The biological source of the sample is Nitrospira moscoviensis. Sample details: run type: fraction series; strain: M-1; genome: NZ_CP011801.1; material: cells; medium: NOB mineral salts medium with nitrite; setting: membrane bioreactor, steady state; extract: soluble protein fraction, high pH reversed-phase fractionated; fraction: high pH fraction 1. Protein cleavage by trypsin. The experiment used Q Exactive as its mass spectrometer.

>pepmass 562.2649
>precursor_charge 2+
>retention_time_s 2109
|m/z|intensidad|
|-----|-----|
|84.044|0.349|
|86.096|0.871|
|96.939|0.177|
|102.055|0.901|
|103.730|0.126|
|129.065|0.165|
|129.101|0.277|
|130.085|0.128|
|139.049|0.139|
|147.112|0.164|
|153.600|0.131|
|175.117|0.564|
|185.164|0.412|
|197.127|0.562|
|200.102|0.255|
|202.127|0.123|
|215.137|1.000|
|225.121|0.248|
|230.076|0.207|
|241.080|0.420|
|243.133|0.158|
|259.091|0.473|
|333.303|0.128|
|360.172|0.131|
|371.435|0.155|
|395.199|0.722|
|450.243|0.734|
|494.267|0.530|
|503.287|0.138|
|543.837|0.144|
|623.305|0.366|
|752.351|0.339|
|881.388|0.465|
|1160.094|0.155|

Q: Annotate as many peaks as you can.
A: immonium E-H2O = 84.044, immonium L/I = 86.096, a1 = 102.055, y1 = 175.117, a2 = 215.137, b2-H2O = 225.121, internal EE-H2O = 241.080, b2 = 243.133, internal EE = 259.091, y3 = 395.199, y4 = 494.267, y5 = 623.305, y6 = 752.351, y7 = 881.388

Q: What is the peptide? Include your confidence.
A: ELEEEVGYR
Conf.: 99%

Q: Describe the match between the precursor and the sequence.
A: Taking 562.2669 as the calculated m/z, the error equals -3.6 ppm.

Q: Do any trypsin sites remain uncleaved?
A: Zero.

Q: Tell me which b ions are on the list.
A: b2.